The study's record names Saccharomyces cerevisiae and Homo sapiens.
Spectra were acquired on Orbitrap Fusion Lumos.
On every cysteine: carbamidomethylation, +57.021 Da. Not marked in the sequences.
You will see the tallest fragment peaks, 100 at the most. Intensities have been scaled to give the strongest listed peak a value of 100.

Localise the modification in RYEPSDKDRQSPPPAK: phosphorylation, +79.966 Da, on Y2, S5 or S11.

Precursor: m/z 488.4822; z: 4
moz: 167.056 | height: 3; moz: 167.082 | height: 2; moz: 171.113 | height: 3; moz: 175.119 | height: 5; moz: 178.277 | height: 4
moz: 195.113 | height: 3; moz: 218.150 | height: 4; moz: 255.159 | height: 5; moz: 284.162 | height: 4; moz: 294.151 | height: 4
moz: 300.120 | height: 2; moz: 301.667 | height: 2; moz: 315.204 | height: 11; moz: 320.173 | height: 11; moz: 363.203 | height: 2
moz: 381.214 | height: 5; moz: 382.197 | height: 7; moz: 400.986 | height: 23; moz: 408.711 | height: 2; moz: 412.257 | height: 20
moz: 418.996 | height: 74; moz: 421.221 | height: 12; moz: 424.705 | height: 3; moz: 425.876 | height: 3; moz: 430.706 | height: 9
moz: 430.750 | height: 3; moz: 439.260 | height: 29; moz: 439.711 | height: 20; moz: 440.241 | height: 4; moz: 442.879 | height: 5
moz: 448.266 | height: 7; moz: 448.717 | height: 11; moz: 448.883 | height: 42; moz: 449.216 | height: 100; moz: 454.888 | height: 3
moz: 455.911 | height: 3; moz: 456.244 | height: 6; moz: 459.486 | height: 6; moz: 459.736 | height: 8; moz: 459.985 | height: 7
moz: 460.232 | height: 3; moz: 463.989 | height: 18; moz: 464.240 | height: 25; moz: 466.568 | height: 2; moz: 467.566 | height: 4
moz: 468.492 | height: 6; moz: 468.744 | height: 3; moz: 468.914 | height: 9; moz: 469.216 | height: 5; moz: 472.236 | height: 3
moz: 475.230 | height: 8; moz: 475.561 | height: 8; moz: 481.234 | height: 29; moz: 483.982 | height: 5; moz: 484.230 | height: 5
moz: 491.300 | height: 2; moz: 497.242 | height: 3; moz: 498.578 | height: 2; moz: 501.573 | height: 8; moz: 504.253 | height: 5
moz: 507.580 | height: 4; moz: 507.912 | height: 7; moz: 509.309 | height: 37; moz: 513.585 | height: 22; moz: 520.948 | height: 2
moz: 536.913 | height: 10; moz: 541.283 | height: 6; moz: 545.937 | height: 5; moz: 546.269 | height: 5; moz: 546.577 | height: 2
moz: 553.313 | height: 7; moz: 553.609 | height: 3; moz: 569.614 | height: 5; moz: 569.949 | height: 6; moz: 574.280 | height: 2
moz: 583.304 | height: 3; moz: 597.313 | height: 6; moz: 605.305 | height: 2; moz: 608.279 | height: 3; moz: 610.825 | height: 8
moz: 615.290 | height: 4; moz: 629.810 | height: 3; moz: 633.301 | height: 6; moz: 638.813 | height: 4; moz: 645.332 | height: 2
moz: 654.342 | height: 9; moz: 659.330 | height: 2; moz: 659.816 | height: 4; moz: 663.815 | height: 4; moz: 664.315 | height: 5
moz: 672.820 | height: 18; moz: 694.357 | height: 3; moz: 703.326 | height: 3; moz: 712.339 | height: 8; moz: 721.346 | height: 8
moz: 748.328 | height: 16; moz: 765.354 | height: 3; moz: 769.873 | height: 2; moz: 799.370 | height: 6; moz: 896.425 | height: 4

S11 is the site: RYEPSDKDRQS[Phospho]PPPAK. S11 accounts for b5 at 633.301, y11++ at 659.816 and b6 at 748.328, which S5 cannot do. The evidence from b2 at 320.173, b3 at 449.216 and b6 at 748.328 fits S11 and not Y2.

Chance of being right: 0.99
Annotated peaks:
449.216: b3
509.309: y5
464.240: p-H3PO4++++ M+1
412.257: y4
463.989: p-H3PO4++++
672.820: b11-H3PO4++
748.328: b6
421.221: a3
315.204: y3
320.173: b2
654.342: y12-H3PO4++
501.573: y13+++
610.825: y11-H3PO4++
721.346: b12-H3PO4++
553.313: y10-H3PO4++
633.301: b5
546.269: b4
483.982: p-H2O++++
255.159: y5++
484.230: p-NH3++++
615.290: b5-H2O
659.816: y11++
218.150: y2
425.876: b10+++
703.326: y12++
574.280: b9++
605.305: a5
300.120: PSD internal
769.873: b13-H3PO4++
363.203: PPPA internal